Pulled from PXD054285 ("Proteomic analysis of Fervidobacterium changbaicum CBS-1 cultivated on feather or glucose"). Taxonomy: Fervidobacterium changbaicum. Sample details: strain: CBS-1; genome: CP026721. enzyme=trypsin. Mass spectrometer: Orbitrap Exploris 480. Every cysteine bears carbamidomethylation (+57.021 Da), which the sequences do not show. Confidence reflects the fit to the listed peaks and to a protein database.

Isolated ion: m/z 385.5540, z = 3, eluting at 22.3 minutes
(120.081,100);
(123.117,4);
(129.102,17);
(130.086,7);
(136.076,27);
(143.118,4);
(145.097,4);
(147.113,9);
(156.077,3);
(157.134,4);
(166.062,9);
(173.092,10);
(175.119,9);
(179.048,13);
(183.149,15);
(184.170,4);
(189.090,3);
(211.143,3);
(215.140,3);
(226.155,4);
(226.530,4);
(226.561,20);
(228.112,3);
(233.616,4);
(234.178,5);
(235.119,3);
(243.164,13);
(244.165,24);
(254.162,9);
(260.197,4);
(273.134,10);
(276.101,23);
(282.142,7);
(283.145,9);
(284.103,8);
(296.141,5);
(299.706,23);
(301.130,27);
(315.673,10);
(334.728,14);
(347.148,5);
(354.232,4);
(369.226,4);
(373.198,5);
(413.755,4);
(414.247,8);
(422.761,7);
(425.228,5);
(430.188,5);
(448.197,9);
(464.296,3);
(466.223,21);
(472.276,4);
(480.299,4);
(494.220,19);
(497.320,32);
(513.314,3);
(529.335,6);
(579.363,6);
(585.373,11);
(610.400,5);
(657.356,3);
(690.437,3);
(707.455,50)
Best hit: FYHPLPRPK (confidence 99%)
Mass error: +0.5 ppm
Intensity explained: 55%
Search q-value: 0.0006
Organism: Fervidobacterium changbaicum
Residues whose order the peaks leave open: F1-Y2, P6-R7
Ion assignments: 120.081 -> Imm-F; 129.102 -> y1-18; 130.086 -> y1-17; 136.076 -> Imm-Y; 147.113 -> y1; 183.149 -> int. PL-28; 211.143 -> int. PL; 226.155 -> y2-18; 235.119 -> int. HP; 244.165 -> y2; 254.162 -> int. PR; 273.134 -> int. YH-28; 283.145 -> a2; 301.130 -> int. YH; 354.232 -> y6(2+); 414.247 -> y7-17(2+); 422.761 -> y7(2+); 430.188 -> b3-18; 448.197 -> b3; 464.296 -> int. PLPR; 497.320 -> y4; 610.400 -> y5; 707.455 -> y6